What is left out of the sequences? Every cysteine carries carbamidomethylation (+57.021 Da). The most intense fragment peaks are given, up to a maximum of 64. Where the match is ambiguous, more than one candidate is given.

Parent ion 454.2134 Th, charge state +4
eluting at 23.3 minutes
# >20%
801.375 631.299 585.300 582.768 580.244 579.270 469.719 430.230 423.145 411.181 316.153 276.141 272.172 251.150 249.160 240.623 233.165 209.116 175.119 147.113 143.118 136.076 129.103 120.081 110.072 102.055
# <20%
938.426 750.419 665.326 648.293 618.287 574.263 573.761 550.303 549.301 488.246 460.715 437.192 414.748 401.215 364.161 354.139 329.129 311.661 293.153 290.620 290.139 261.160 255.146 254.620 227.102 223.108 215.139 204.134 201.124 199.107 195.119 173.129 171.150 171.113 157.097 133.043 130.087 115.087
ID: LHCPAAPEHTDPSEPR 99%
Calculated monoisotopic mass: 1812.8213 Da | Mass error: +1.7 ppm | Cleavages seen: 12 of 15 | Protein: PAS domain-containing serine/threonine-protein kinase (PASK, Q96RG2) | Organism: Homo sapiens
Annotated peaks:
m/z 175.119: y1
m/z 272.172: y2
m/z 401.215: y3
m/z 488.246: y4
m/z 585.300: y5
m/z 293.153: y5^2
m/z 801.375: y7
m/z 938.426: y8
m/z 469.719: y8^2
m/z 582.768: y10^2
m/z 618.287: y11^2
m/z 251.150: b2
m/z 411.181: b3
m/z 254.620: b4^2
m/z 579.270: b5
m/z 290.139: b5^2
m/z 255.146: y2-NH3
m/z 460.715: y8-H2O^2
m/z 573.761: y10-H2O^2
m/z 199.107: int. PE-CO
m/z 227.102: int. PE
m/z 329.129: int. CPA
m/z 354.139: int. HTD
m/z 364.161: int. PEH
m/z 102.055: imm. E
m/z 110.072: imm. H
m/z 133.043: imm. C(cam)
m/z 574.263: y10-H2O^2 13C

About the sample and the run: The sample was obtained from Homo sapiens. Experimental condition: strain: HEK293T; medium: DMEM with 10% fetal calf serum and 2 mM glutamine; method: Q Exactive, HCD, label-free. Proteins were digested with trypsin. MS2 fragmentation method: HCD.